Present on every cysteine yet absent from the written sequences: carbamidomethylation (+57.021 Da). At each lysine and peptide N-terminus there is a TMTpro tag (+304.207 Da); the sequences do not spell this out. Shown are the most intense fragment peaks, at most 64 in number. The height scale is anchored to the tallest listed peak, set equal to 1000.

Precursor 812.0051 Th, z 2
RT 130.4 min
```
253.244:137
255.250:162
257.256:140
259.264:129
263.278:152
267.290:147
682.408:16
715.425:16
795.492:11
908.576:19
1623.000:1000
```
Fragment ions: b3 (682.408), y3 (715.425), b4 (795.492), b5 (908.576), precursor (1623.000)
Putative peptide: YITLIYTK
Assignment confidence: very likely
Lower-ranked matches: none found
Modifications: only the fixed ones
Mass error: +1.0 ppm
Intensity explained: 55%
Bond coverage: 3 of 7
Measured neutral mass: 1621.996 Da
Residues whose order the peaks leave open: Y1-T3, Y6-K8

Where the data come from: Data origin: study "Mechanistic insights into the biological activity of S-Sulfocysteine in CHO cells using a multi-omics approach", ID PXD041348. Organism: Cricetulus griseus. Recorded for this sample: run type: fraction series; strain: CHO-K1 GS; material: cells; extract: tryptic peptides, high pH reversed-phase fraction; fraction: fraction 4. Proteolysis: trypsin. Run on timsTOF Pro.